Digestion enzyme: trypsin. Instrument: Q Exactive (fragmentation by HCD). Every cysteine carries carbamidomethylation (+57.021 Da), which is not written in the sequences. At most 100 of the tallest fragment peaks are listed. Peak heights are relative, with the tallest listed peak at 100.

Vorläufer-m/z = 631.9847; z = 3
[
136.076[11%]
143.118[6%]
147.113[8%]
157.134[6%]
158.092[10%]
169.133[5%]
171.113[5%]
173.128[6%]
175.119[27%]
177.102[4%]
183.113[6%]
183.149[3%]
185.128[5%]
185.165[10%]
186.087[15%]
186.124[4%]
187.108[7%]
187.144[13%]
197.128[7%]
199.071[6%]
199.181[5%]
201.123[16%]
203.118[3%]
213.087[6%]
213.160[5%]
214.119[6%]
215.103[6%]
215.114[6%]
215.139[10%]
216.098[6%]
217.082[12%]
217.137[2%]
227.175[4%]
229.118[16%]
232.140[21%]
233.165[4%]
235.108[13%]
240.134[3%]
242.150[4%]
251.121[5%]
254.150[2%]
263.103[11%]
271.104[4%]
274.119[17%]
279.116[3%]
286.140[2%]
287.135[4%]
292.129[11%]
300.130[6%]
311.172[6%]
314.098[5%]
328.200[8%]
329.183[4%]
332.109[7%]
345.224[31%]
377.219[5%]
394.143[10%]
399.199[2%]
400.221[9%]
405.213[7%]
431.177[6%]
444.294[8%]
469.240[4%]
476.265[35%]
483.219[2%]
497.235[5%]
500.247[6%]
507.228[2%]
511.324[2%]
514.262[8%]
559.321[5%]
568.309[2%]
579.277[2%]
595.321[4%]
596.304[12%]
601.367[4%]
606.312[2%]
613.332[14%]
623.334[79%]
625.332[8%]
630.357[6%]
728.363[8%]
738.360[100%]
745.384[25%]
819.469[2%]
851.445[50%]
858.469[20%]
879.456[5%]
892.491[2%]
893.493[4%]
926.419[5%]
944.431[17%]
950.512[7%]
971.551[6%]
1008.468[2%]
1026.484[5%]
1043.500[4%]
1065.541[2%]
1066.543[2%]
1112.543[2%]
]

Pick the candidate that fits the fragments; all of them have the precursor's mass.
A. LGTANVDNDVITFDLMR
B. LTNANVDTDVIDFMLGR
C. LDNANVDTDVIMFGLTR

Answer: B (LTNANVDTDVIDFMLGR).

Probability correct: 0.99
Explained peaks: 143.12 [LG-CO internal], 158.09 [y1-NH3], 171.11 [LG internal], 175.12 [y1], 185.17 [VI-CO internal], 186.09 [NA internal], 186.12 [NV-CO internal], 187.11 [VD-CO internal], 187.14 [a2], 197.13 [b2-H2O], 199.07 [DT-H2O internal], 201.12 [ID-CO internal], 213.16 [VI internal], 214.12 [NV internal], 215.10 [VD internal], 215.11 [y2-NH3], 215.14 [b2], 216.10 [TN internal], 217.08 [DT internal], 229.12 [ID internal], 232.14 [y2], 235.11 [DF-CO internal], 251.12 [FM-CO internal], 263.10 [DF internal], 279.12 [FM internal], 287.14 [TNA internal], 300.13 [NAN internal], 311.17 [b3-H2O], 314.10 [DTD-H2O internal], 328.20 [y3-NH3], 329.18 [b3], 332.11 [DTD internal], 345.22 [y3], 394.14 [DFM internal], 399.20 [NANV internal], 400.22 [b4], 431.18 [VDTD internal], 476.27 [y4], 497.24 [b5-NH3], 507.23 [IDFM internal], 514.26 [b5], 595.32 [b6-H2O], 596.30 [b6-NH3], 606.31 [y5-NH3], 613.33 [b6], 623.33 [y5], 728.36 [b7], 738.36 [y6], 851.45 [y7], 926.42 [b9-H2O], 944.43 [b9], 950.51 [y8], 1043.50 [b10], 1065.54 [y9], 1066.54 [y9 isotope]